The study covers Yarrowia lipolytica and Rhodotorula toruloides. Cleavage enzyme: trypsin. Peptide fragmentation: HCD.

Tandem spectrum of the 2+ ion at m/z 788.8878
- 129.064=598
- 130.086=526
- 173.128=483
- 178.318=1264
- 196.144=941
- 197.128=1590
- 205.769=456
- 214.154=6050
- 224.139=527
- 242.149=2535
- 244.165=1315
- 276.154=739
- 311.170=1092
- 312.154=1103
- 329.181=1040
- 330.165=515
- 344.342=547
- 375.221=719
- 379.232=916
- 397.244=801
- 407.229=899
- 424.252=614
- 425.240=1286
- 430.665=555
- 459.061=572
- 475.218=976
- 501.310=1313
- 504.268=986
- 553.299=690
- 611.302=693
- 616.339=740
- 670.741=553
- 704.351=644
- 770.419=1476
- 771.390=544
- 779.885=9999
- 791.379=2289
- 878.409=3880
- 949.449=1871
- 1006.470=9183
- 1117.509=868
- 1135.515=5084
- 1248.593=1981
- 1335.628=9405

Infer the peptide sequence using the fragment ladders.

Converting the precursor at m/z 788.8878 (2+) to neutral mass gives 1575.761 Da.

Take water plus a proton (19.018) as the start and read the y series from the C-terminus:
y2 276.154: +257.136 = a gap, perhaps A + W, or E + K, or R + T
y3 375.221: +99.067 = V
y4 504.268: +129.047 = E
y6 704.351: +200.083 = a gap, perhaps A + E
y7 791.379: +87.028 = S
y8 878.409: +87.030 = S
y9 949.449: +71.040 = A
y10 1006.470: +57.021 = G
y11 1135.515: +129.045 = E
y12 1248.593: +113.078 = L/I
y13 1335.628: +87.035 = S
What remains between the final y ion and the whole peptide (MH+)? 241.14 = a gap, perhaps L/I + Q

From the N-terminus, the b series, with one proton (1.007) as its origin:
b2 242.149: +241.142 = a gap, perhaps L/I + Q
b3 329.181: +87.032 = S

What the steps support is <gap 241.142>SLEGASS<gap 200.083>EV<gap 257.136>; they leave the rest open. Each L may be isoleucine.

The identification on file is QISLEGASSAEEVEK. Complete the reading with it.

The gap of 241.142 is QI, calculated 241.143.
The gap of 200.083 is AE, calculated 200.080.
The gap of 257.136 is EK, calculated 257.138.
The peptide's calculated mass is 1575.763 Da.

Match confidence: 99%
Ions assigned: p-H2O++ = 779.885, y(13) = 1335.628, y(10) = 1006.470, a(2) = 214.154, y(11) = 1135.515, y(8) = 878.409, b(2) = 242.149, y(7) = 791.379, y(12) = 1248.593, y(9) = 949.449, b(4)-NH3 = 425.240, b(3)-NH3 = 312.154, b(3)-H2O = 311.170, b(3) = 329.181, y(4) = 504.268, y(11)-H2O = 1117.509, y(2) = 276.154, y(3) = 375.221, b(6)-NH3 = 611.302, b(5)-H2O = 553.299, y(6) = 704.351, b(4)-H2O = 424.252, GA internal = 129.064, b(2)-H2O = 224.139, y(1)-NH3 = 130.086, SLE internal = 330.165